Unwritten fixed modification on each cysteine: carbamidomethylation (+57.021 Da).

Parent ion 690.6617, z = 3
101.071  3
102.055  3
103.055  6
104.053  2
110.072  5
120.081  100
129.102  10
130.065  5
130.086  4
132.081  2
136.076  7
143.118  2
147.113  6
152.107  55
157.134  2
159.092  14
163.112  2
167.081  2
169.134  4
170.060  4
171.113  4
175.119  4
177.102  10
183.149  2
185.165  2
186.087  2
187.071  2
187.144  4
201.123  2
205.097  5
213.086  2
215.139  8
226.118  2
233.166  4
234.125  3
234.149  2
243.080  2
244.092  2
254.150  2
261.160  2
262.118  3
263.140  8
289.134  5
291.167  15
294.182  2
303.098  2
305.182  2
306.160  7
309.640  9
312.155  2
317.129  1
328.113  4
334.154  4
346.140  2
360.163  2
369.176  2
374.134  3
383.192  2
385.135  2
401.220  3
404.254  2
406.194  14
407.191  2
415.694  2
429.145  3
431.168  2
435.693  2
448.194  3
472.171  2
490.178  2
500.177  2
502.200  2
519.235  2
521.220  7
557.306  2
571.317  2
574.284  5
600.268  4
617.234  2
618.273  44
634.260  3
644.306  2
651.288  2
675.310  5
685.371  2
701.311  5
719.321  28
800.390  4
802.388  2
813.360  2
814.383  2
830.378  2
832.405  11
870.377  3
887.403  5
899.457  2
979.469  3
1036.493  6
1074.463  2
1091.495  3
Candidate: WFNADK[Crotonyl]GFGFITPDDGSK
Confidence in the match: near certain
Runners-up: none
Modifications: crotonylation on K6
Elemental formula: C97H132N22O29
Monoisotopic mass: 2068.9531 Da
Mass error: +4.9 ppm
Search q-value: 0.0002
Ions assigned: imm. F 120.081, y1-H2O+ 129.102, y1-NH3+ 130.086, y1+ 147.113, imm. W 159.092, int GF-CO 177.102, int NA 186.087, int AD 187.071, int IT-CO 187.144, int GF 205.097, int PD 213.086, int IT 215.139, int FI-CO 233.166, int FN-CO 234.125, int K[Crotonyl]G 254.150, int FI 261.160, int FN 262.118, y3+ 291.167, a2+ 306.160, y6++ 309.640, int DK[Crotonyl] 312.155, int PDD 328.113, b2+ 334.154, y7++ 360.163, int DK[Crotonyl]G 369.176, int ADK[Crotonyl] 383.192, int PDDG 385.135, int K[Crotonyl]GF 401.220, y4+ 406.194, b6++ 415.694, b3-NH3+ 431.168, b7-NH3++ 435.693, b3+ 448.194, int PDDGS 472.171, b4+ 519.235, y5+ 521.220, y6-H2O+ 600.268, b5-NH3+ 617.234, y6+ 618.273, b5+ 634.260, y7-H2O+ 701.311, y7+ 719.321, a6+ 802.388, b6-NH3+ 813.360, b6+ 830.378, y8+ 832.405, b7-NH3+ 870.377, b7+ 887.403, y9+ 979.469, y10+ 1036.493, b9-NH3+ 1074.463, b9+ 1091.495

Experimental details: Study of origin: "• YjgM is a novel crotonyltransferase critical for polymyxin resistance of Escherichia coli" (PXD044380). Taxonomy: Escherichia coli. Whole-cell protein digested with trypsin; crotonyl-lysine peptides enriched with anti-crotonyl resin; nanoLC on a 15 cm C18 column with a 40 min gradient; NSI Q Exactive Plus MS/MS. The sample: material: whole-cell protein; genotype: wild type; extract: crotonyl-lysine peptide enrichment. The proteins underwent trypsin digestion. Fragmentation mode: HCD.